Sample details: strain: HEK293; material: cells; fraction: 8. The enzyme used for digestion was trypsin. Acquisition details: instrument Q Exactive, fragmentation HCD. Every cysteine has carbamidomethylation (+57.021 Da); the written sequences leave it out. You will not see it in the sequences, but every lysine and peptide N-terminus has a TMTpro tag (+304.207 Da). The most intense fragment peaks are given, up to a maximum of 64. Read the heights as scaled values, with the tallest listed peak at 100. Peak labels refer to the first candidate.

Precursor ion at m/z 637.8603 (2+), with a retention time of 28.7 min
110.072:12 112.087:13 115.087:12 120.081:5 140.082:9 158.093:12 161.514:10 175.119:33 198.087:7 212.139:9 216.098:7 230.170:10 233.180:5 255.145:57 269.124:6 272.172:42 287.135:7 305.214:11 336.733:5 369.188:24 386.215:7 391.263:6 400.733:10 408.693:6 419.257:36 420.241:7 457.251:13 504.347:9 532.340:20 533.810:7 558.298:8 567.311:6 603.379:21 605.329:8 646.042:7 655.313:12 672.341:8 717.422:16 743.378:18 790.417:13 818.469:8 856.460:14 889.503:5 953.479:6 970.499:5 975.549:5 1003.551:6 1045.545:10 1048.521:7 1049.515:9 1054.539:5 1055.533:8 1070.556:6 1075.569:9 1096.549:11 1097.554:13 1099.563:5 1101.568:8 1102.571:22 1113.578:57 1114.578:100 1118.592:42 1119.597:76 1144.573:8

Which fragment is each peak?
175.119 is y1 +R | 272.172 is y2 +P | 386.215 is y3 +N | 457.251 is y4 +A | 558.298 is y5 +T | 672.341 is y6 +N | 743.378 is y7 +A | 856.460 is y8 +L | 419.257 is b1 +N | 532.340 is b2 +L | 603.379 is b3 +A | 717.422 is b4 +N | 818.469 is b5 +T | 889.503 is b6 +A | 1003.551 is b7 +N | 158.093 is y1-NH3 | 255.145 is y2-NH3 | 369.188 is y3-NH3 | 655.313 is y6-NH3 | 391.263 is a1 | 504.347 is a2 | 975.549 is a7 | 269.124 is internal-ANT-H2O | 287.135 is internal-ANT | 112.087 is immonium R-NH3 | 305.214 is intact tag

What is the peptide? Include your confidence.
NLANTANPR [very strong]

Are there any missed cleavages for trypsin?
Zero.

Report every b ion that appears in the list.
b1, b2, b3, b4, b5, b6 and b7.